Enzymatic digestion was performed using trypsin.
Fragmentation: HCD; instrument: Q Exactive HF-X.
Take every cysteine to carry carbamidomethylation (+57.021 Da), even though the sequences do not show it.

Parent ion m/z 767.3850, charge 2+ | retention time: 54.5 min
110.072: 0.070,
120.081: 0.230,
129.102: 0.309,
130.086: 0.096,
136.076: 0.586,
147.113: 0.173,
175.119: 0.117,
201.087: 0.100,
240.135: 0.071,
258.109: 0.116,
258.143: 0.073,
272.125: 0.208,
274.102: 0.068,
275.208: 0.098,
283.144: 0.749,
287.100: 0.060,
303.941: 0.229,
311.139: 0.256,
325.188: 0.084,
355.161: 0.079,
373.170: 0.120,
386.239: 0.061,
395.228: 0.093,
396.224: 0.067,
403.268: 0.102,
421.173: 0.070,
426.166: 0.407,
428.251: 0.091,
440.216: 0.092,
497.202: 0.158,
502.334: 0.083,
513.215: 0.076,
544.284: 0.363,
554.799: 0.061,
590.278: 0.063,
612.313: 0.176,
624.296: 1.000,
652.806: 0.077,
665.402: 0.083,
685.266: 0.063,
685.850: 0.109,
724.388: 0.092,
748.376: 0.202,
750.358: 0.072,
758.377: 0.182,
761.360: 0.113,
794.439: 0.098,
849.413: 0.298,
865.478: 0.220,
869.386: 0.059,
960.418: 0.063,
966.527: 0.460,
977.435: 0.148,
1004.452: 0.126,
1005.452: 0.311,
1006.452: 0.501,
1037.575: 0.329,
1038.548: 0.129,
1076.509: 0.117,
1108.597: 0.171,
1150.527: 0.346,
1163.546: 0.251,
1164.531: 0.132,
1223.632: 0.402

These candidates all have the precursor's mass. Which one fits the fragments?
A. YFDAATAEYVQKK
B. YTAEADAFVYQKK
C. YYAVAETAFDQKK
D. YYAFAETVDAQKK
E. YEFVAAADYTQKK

Option A.

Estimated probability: 0.99
Fragment ions: 283.144 a2, 136.076 imm(Y), 966.527 y8, 426.166 b3, 1223.632 y11, 1037.575 y9, 129.102 y1-18, 311.139 b2, 120.081 imm(F), 865.478 y7, 758.377 p-18^2, 612.313 y11^2, 147.113 y1, 1108.597 y10, 497.202 b4, 373.170 int ATAE, 258.109 int DAA, 685.850 y12^2, 403.268 y3, 201.087 int AE, 275.208 y2, 794.439 y6, 130.086 y1-17, 502.334 y4, 665.402 y5, 386.239 y3-17, 554.799 y10^2